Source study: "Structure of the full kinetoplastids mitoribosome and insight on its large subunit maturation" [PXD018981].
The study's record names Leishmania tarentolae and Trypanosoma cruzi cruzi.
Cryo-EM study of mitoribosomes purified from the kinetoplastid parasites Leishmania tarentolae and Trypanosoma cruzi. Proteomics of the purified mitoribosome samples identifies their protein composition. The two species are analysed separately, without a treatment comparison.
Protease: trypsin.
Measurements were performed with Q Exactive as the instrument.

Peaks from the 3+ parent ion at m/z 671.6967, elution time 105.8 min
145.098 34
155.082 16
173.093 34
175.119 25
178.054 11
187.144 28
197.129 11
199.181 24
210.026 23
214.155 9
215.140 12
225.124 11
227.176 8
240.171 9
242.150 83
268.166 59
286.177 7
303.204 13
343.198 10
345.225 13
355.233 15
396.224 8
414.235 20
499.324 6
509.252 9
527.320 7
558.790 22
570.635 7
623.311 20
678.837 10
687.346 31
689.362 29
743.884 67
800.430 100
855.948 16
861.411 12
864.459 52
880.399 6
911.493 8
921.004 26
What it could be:
1) ATLQLLQEVRGDGSAEAVR, almost certain
Modifications: none; Chemical formula: C84H145N27O30; Monoisotopic mass: 2012.0651 Da; Share of listed intensity explained: 90%; Observed mass: 2012.068 Da
Fragment assignments: 145.098 (a2), 155.082 (b2-18), 173.093 (b2), 175.119 (y1), 187.144 (internal TL-28), 197.129 (internal TL-18), 199.181 (internal LL-28), 214.155 (internal LQ-28), 215.140 (internal TL), 227.176 (internal LL), 242.150 (internal LQ), 268.166 (b3-18), 286.177 (b3), 343.198 (internal TLQ), 345.225 (y3), 355.233 (internal LQL), 396.224 (b4-18), 414.235 (b4), 499.324 (a5), 509.252 (y10^2+), 527.320 (b5), 558.790 (y11^2+), 623.311 (y12^2+), 678.837 (y13-17^2+), 687.346 (y13^2+), 689.362 (y7), 743.884 (y14^2+), 800.430 (y15^2+), 855.948 (y16-17^2+), 861.411 (y9), 864.459 (y16^2+), 921.004 (y17^2+)